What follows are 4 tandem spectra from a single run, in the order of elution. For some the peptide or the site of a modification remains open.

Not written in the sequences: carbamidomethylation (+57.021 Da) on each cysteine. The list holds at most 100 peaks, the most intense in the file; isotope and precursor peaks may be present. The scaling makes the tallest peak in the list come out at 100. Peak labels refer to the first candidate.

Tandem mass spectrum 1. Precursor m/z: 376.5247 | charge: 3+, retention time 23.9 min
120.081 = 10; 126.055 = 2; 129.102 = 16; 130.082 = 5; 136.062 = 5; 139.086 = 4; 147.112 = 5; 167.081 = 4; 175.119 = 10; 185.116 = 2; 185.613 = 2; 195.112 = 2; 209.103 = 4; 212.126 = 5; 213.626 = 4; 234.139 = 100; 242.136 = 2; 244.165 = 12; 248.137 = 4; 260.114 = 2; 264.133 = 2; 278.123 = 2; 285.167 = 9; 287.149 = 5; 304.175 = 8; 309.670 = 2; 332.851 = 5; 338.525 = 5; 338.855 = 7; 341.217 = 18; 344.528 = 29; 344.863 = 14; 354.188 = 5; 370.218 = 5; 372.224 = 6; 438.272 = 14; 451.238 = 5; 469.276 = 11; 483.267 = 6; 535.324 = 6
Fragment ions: 147.11 is y_1; 244.17 is y_2; 341.22 is y_3; 438.27 is y_4; 535.32 is y_5; 129.10 is y_1-H2O; 248.14 is b_5-H3PO4++
Sequence: RTAS[Phospho]PPPPPK - 0.95
Intensity explained: 21%
Cleavages seen: 5 of 9
Protein match: Serine/arginine repetitive matrix protein 1 (SRRM1, Q8IYB3)
Order not shown by the fragments: R1-P5

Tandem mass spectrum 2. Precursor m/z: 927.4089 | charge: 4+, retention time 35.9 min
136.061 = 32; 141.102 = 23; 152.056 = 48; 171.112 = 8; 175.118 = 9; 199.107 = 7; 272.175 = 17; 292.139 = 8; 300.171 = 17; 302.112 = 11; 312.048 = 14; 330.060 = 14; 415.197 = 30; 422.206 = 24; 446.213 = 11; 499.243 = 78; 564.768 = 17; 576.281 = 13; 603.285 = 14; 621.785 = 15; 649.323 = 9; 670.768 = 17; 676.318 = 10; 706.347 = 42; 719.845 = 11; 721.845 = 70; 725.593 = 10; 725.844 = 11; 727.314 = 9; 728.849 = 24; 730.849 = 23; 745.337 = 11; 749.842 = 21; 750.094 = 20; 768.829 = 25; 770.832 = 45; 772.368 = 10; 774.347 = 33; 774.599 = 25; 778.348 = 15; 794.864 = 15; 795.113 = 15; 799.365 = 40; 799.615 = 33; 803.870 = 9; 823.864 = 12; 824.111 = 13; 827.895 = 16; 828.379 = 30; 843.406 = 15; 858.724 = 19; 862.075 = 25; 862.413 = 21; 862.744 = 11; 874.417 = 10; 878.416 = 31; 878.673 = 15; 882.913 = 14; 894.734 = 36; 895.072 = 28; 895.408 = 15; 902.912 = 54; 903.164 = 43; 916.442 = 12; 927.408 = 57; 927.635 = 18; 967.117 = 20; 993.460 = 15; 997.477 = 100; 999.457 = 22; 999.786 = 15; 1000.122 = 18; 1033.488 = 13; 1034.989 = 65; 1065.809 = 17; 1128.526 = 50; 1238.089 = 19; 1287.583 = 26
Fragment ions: 175.12 is y_1; 649.32 is y_7; 706.35 is y_8; 843.41 is y_9; 422.21 is y_9++; 997.48 is y_11; 499.24 is y_11++; 770.83 is y_16++; 823.86 is y_34++++; 300.17 is b_2; 415.20 is b_3; 774.35 is b_23+++; 576.28 is y_13-H3PO4++; 721.85 is y_16-H3PO4++; 772.37 is y_17-H3PO4++; 1287.58 is y_28-H3PO4++; 1034.99 is b_21-H3PO4++; 272.18 is a_2; 902.91 is precursor-H3PO4++++; 927.41 is precursor++++; 171.11 is int. PT-CO; 199.11 is int. PT; 292.14 is int. PGH; 302.11 is int. WD; 824.11 is y_34++++ isotope; 903.16 is precursor-H3PO4++++ isotope
Sequence: IWDPTPSHTPAGAAT[Phospho]PGRGDTPGHAT[Phospho]PGHGGATSSAR - 0.30 or IWDPTPSHTPAGAATPGRGDT[Phospho]PGHAT[Phospho]PGHGGATSSAR - 0.20 or IWDPTPSHT[Phospho]PAGAATPGRGDTPGHAT[Phospho]PGHGGATSSAR - 0.15 or IWDPT[Phospho]PSHTPAGAATPGRGDTPGHAT[Phospho]PGHGGATSSAR - 0.10 or something else - 0.25

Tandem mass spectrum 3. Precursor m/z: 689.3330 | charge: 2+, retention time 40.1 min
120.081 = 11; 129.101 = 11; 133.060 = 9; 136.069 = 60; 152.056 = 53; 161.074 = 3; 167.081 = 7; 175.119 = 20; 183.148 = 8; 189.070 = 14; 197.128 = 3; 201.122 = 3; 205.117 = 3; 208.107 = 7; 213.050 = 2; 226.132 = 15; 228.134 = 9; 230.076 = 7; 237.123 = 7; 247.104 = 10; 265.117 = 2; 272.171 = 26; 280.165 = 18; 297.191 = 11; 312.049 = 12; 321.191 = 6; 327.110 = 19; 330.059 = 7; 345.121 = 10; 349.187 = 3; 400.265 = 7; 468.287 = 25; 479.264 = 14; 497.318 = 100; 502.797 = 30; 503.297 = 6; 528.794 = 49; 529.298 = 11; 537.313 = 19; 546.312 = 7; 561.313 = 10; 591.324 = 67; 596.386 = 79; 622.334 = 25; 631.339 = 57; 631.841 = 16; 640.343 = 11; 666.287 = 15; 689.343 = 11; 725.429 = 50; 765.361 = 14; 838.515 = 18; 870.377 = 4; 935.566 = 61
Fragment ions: 175.12 is y_1; 272.17 is y_2; 400.27 is y_3; 497.32 is y_4; 596.39 is y_5; 725.43 is y_6; 838.52 is y_7; 935.57 is y_8; 468.29 is y_8++; 189.07 is b_2; 502.80 is y_9-H3PO4++; 546.31 is y_10-H3PO4++; 345.12 is b_4-H3PO4; 161.07 is a_2; 640.34 is precursor-H3PO4++; 197.13 is int. VP; 503.30 is y_9-H3PO4++ isotope
Sequence: MGSS[Phospho]PLEVPKPR - 0.98
Intensity explained: 43%
Cleavages seen: 9 of 11
Protein match: Phosphatidylinositol-3,5-bisphosphate 3-phosphatase MTMR14 (MTMR14, Q8NCE2)
Order not shown by the fragments: M1-G2, S3-S4

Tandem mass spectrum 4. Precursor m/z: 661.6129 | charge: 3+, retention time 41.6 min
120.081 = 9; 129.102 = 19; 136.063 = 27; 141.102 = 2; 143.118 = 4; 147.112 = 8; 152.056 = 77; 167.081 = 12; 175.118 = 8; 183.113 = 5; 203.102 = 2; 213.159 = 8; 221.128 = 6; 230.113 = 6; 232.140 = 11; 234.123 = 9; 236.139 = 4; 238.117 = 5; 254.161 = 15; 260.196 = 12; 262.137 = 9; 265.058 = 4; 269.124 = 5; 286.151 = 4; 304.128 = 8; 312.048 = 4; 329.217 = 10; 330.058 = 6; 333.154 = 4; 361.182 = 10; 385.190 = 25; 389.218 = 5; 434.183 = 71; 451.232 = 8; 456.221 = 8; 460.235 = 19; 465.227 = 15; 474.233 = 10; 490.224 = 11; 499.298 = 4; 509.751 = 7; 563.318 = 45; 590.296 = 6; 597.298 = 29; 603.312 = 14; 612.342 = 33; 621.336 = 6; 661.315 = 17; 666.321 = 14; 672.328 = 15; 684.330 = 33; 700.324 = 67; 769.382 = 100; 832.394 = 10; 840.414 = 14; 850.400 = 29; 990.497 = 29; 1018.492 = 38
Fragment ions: 175.12 is y_1; 232.14 is y_2; 361.18 is y_3; 490.22 is y_4; 603.31 is y_5; 434.18 is y_7++; 286.15 is b_2; 597.30 is b_5; 684.33 is b_6; 672.33 is y_6-H3PO4; 769.38 is y_7-H3PO4; 385.19 is y_7-H3PO4++; 840.41 is y_8-H3PO4; 269.12 is b_2-NH3; 666.32 is b_6-H2O; 850.40 is b_8-H3PO4; 474.23 is b_9-H3PO4++; 1018.49 is b_10-H3PO4; 509.75 is b_10-H3PO4++; 265.06 is int. PS[Phospho]
Sequence: ERVPDSPS[Phospho]PAPS[Phospho]LEEGR - 0.95
Intensity explained: 45%
Cleavages seen: 9 of 16
Protein match: Dachshund homolog 1 (DACH1, Q9UI36)
Order not shown by the fragments: E1-R2, V3-D5, P7-A10, P11-S12

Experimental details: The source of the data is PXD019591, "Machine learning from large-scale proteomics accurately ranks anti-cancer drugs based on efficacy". Origin (species): Homo sapiens. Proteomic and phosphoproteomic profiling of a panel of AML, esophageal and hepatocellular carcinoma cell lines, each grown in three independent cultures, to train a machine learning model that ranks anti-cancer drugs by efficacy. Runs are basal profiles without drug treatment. Recorded for this sample: material: cancer cell line. For digestion, trypsin was used. The mass spectrometer used for acquisition was Q Exactive Plus.